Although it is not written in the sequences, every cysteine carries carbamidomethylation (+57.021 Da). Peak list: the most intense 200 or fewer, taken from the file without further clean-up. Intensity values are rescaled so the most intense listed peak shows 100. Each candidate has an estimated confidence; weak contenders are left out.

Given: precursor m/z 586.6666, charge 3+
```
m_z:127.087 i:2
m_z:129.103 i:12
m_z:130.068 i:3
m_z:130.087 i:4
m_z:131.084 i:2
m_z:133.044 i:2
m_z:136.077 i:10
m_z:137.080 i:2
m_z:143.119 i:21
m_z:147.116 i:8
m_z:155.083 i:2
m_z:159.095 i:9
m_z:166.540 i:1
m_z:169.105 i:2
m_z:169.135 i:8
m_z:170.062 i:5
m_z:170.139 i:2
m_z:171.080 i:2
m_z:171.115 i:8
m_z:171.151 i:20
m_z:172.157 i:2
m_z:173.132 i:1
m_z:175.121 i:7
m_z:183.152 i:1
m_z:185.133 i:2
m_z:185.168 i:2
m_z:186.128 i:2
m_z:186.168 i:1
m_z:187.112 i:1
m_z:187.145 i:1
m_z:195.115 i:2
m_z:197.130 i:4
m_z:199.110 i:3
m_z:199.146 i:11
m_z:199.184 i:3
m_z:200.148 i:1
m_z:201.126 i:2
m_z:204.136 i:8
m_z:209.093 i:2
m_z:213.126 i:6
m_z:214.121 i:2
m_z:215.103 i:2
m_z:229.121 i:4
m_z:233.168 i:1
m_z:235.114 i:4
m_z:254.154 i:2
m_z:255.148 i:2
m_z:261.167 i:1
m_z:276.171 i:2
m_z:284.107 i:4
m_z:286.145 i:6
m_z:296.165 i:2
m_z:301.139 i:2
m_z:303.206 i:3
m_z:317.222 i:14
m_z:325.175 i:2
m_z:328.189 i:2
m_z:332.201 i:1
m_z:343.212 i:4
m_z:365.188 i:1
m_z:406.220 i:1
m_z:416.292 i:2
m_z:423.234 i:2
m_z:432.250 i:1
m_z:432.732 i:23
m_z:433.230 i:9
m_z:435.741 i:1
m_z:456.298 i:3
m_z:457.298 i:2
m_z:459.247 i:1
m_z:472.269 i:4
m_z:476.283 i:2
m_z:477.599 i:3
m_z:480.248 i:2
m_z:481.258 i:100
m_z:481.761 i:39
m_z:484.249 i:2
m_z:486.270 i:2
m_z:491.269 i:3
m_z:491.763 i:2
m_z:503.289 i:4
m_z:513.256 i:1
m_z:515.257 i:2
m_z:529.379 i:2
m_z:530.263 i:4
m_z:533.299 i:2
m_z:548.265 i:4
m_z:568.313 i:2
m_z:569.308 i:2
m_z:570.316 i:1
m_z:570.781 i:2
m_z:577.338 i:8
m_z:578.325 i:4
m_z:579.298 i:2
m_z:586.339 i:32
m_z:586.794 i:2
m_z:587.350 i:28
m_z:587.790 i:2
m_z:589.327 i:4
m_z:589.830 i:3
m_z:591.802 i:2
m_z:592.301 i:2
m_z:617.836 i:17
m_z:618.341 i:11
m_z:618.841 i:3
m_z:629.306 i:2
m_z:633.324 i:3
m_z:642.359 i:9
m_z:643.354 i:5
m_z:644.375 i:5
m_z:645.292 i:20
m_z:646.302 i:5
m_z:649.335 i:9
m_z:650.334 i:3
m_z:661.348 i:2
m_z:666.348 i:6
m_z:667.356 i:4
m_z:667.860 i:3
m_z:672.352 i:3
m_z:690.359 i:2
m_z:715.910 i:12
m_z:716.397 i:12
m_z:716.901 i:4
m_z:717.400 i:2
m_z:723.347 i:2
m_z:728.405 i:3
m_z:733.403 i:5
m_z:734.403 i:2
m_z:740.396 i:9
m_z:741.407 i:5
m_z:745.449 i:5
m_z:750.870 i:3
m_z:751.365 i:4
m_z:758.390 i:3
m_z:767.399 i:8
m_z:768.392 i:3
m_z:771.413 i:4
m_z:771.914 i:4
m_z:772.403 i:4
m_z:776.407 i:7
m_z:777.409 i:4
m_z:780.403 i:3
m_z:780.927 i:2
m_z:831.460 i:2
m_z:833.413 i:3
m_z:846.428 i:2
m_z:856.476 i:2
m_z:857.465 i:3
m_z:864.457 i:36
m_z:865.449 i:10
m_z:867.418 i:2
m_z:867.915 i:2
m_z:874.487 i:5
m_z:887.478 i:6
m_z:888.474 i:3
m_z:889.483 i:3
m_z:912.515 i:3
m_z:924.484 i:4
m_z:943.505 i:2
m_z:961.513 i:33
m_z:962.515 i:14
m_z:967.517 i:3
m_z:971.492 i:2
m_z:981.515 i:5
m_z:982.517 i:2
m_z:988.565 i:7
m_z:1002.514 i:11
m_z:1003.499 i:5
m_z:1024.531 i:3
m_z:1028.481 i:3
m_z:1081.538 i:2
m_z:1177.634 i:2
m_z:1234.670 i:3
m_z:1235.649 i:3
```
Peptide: VVEPVGPVGFKPETFR (85%)
Calculated mass: 1756.9512 Da | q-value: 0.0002 | Protein's organism: Homo sapiens | Observed mass: 1756.978 Da | Cleavage: one end was not made by the enzyme | Residues whose order the peaks leave open: P4-V5, P7-V8, G9-K11, P12-E13, T14-F15
Annotation: a2 171.15 | a2 iso1 172.16 | y1 175.12 | b2 199.15 | b2 iso1 200.15 | y5++ 325.18 | b3 328.19 | y3 423.23 | y13+++ 477.60 | y8++ 491.27 | y10++ 589.33 | y10++ iso1 589.83 | y11++ 617.84 | y11++ iso1 618.34 | y11++ iso2 618.84 | y5 649.34 | y5 iso1 650.33 | y14-H2O++ 771.41 | y14-H2O++ iso1 771.91 | y8 981.52 | y8 iso1 982.52 | y10 1177.63 | y11 1234.67

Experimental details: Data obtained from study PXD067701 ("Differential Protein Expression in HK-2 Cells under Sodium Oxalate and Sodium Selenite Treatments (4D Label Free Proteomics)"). Biological source: Homo sapiens. Conditions of this sample: strain: HK-2; material: cells. Digest: trypsin. Run on Q Exactive, fragmented with HCD.